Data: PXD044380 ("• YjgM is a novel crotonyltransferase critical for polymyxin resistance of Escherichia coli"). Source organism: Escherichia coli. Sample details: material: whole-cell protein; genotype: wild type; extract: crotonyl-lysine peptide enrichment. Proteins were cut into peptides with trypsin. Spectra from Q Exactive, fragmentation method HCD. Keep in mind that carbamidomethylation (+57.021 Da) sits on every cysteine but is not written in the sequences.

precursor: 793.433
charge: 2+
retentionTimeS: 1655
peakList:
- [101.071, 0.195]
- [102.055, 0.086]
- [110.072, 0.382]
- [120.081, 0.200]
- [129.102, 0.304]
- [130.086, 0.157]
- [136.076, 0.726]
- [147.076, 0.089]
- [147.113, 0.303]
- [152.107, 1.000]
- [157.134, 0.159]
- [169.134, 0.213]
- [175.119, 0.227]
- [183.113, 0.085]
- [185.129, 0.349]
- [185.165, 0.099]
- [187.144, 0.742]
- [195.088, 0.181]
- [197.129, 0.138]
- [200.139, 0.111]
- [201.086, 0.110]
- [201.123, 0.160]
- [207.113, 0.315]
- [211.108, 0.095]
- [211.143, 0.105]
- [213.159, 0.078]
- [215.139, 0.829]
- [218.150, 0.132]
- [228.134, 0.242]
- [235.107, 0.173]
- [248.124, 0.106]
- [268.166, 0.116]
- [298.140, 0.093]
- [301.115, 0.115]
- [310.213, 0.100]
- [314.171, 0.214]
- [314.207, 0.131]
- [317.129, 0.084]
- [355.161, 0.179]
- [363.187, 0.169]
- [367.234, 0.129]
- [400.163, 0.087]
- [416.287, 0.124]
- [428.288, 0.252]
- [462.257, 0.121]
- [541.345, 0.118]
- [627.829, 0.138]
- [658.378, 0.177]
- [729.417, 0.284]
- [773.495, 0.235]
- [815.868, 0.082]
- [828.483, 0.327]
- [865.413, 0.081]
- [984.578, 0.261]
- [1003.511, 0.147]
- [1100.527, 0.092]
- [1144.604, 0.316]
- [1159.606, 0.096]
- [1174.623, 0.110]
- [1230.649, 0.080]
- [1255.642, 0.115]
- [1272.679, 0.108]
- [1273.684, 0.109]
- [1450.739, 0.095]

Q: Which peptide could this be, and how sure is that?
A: TLVQCGVVAK[Crotonyl]VTDK
Chance of being right: 0.99

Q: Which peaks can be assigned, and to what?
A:
147.113  y1
363.187  y3
462.257  y4
658.378  y5
729.417  y6
828.483  y7
984.578  y9
1144.604  y10
215.139  b2
314.207  b3
129.102  y1-H2O
130.086  y1-NH3
1255.642  y11-NH3
627.829  y11-H2O^2+
197.129  b2-H2O
187.144  a2
317.129  int(CGV)
367.234  int(VAK[Crotonyl])
101.071  imm. Q